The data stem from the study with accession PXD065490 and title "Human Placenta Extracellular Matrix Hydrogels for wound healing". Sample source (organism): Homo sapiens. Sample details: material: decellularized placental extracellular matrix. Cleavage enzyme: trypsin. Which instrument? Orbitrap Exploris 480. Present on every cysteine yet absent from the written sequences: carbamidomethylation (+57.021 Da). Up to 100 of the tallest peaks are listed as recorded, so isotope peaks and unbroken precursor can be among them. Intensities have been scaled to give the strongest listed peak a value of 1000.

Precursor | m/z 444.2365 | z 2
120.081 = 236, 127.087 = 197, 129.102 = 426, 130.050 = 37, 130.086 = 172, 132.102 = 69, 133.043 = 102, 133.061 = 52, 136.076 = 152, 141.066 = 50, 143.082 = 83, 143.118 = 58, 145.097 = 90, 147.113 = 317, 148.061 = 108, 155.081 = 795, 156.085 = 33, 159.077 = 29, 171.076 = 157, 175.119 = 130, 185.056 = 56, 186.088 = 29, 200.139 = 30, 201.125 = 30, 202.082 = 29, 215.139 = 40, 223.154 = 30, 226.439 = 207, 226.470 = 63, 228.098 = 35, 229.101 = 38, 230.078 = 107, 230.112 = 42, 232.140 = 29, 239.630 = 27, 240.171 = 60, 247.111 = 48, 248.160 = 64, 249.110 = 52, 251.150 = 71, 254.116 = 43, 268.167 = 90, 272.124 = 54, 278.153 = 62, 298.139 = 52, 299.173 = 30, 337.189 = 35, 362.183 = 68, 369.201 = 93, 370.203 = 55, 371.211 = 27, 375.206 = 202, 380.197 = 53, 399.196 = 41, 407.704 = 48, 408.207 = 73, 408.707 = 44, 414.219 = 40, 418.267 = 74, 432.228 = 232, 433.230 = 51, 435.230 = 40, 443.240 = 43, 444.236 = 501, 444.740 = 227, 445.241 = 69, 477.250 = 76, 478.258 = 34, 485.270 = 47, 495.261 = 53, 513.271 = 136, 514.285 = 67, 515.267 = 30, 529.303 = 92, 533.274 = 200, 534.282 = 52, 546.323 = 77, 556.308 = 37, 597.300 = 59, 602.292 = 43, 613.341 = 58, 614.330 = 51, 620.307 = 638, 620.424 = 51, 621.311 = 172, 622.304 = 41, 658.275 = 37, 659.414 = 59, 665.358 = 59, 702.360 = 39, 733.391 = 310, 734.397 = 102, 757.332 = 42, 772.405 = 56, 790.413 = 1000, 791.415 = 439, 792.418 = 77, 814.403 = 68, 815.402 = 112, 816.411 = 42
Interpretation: PGISTGPMK [0.99]
PTMs: none | Theoretical neutral mass: 886.4582 Da | Share of listed intensity explained: 63% | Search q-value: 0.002 | Observed mass: 886.458 Da | Peptide ends: one end was not made by the enzyme
Fragment matches: y8 (790.413), b2 (155.081), y6 (620.307), p++ (444.236), y8 isotope (791.415), y1-H2O (129.102), y1 (147.113), y7 (733.391), y4 (432.228), p++ isotope (444.740), y3 (375.206), y5 (533.274), a2 (127.087), y1-NH3 (130.086), y6 isotope (621.311), b6 (513.271), y7 isotope (734.397), b3 (268.167), y8 2nd isotope (792.418), p++ 2nd isotope (445.241), y2 (278.153), a3 (240.171), y8-H2O (772.405), b6-H2O (495.261), y5 isotope (534.282), y4 isotope (433.230), int TG-H2O (141.066), a6 (485.270), y6-H2O (602.292), y4-H2O (414.219), p-H2O++ (435.230), int PM (229.101), b4-H2O (337.189), b2 isotope (156.085), y5-H2O (515.267), int IS (201.125), int TG (159.077)